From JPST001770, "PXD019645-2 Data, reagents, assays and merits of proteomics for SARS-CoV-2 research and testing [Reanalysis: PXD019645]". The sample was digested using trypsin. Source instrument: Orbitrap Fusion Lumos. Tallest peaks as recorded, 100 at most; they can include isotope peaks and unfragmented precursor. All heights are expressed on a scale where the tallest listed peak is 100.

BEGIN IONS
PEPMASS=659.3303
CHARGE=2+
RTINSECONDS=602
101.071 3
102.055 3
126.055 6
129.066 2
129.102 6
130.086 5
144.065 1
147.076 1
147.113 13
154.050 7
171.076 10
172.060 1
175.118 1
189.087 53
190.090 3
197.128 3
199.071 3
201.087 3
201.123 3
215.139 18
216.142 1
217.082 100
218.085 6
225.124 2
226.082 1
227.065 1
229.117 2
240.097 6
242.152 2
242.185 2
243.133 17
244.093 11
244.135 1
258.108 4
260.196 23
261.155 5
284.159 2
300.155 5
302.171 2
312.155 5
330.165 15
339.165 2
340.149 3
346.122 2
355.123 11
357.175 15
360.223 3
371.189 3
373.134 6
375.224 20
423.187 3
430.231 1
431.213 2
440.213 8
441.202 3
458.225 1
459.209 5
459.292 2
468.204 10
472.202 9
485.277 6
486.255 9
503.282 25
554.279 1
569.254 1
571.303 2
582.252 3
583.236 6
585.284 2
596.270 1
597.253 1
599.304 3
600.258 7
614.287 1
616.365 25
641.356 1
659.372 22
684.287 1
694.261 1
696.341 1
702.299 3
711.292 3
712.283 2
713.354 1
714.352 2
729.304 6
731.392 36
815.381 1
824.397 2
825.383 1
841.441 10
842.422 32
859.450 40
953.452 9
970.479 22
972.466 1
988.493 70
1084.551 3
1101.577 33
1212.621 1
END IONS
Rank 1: SEIEQDIQDLK (very strong)
Modified residues: none; Chemical formula: C55H92N14O23; Calculated monoisotopic mass: 1316.6460 Da; Measured neutral mass: 1316.646 Da
Interpreted peaks:
- 101.071: immonium Q
- 102.055: immonium E
- 129.102: y1-18
- 130.086: y1-17
- 147.113: y1
- 189.087: a2
- 190.090: a2+i
- 199.071: b2-18
- 201.123: int. DI-28
- 215.139: int. EI-28
- 216.142: int. EI-28+i
- 217.082: b2
- 218.085: b2+i
- 225.124: int. EI-18
- 229.117: int. DI
- 240.097: int. EQ-18
- 242.185: y2-18
- 243.133: int. EI
- 244.093: int. QD
- 244.135: int. EI+i
- 258.108: int. EQ
- 260.196: y2
- 302.171: a3
- 312.155: b3-18
- 330.165: b3
- 355.123: int. EQD-18
- 357.175: int. QDI
- 371.189: int. IEQ
- 373.134: int. EQD
- 375.224: y3
- 430.231: y7^2
- 431.213: a4
- 441.202: b4-18
- 459.209: b4
- 472.202: int. DIQD
- 486.255: y4-17
- 503.282: y4
- 569.254: b5-18
- 616.365: y5
- 684.287: b6-18
- 702.299: b6
- 731.392: y6
- 815.381: b7
- 841.441: y7-18
- 842.422: y7-17
- 859.450: y7
- 970.479: y8-18
- 988.493: y8
- 1084.551: y9-17
- 1101.577: y9